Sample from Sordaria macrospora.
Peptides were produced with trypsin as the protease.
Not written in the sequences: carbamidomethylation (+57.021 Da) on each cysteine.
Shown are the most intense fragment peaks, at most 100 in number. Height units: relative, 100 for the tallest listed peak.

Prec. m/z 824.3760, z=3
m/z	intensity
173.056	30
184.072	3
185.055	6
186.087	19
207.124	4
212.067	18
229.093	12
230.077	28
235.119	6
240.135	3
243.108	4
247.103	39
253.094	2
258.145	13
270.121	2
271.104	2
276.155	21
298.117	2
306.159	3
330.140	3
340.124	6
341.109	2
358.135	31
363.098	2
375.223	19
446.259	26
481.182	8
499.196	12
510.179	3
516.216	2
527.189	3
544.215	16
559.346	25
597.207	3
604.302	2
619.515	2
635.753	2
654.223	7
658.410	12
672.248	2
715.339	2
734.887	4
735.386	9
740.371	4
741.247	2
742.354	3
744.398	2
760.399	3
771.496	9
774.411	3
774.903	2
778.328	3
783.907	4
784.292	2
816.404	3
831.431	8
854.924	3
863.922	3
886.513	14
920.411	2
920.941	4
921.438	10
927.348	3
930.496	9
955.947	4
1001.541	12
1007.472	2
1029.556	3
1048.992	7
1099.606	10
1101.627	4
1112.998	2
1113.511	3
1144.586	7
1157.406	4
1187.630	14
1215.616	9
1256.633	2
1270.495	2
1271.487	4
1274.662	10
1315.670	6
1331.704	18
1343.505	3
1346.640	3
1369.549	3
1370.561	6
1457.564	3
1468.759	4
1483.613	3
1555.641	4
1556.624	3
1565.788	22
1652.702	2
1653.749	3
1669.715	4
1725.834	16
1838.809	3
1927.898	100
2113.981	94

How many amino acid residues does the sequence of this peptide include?
It contains 23 residues.

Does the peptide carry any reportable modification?
Modified: yes (deamidation on N15).

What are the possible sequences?
- DGGQWSDCPHGSSVN[Deamidated]DLVLAVEK, probability 99%

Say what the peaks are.
* 276.16 = y2
* 375.22 = y3
* 446.26 = y4
* 559.35 = y5
* 658.41 = y6
* 771.50 = y7
* 886.51 = y8
* 1001.54 = y9
* 1187.63 = y11
* 1274.66 = y12
* 1331.70 = y13
* 1468.76 = y14
* 734.89 = y14(2+)
* 1565.79 = y15
* 1725.83 = y16
* 920.94 = y17(2+)
* 1927.90 = y18
* 2113.98 = y19
* 173.06 = b2
* 230.08 = b3
* 358.14 = b4
* 544.22 = b5
* 258.15 = y2-H2O
* 774.41 = y15-H2O(2+)
* 774.90 = y15-NH3(2+)
* 854.92 = y16-NH3(2+)
* 955.95 = y18-NH3(2+)
* 1048.99 = y19-NH3(2+)
* 1113.00 = y20-NH3(2+)
* 212.07 = b3-H2O
* 340.12 = b4-H2O
* 341.11 = b4-NH3
* 527.19 = b5-NH3
* 784.29 = b15-H2O(2+)
* 330.14 = a4
* 516.22 = a5
* 186.09 = GQ internal
* 207.12 = PH-CO internal
* 235.12 = PH internal
* 243.11 = GGQ internal
* 363.10 = SDC internal
* 510.18 = DCPH internal

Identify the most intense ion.
m/z 1927.898 is due to y18, that is, the last 18 residues (SDCPHGSSVNDLVLAVEK), charge 1+.

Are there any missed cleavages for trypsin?
None were missed.

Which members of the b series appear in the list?
b2, b3, b4 and b5.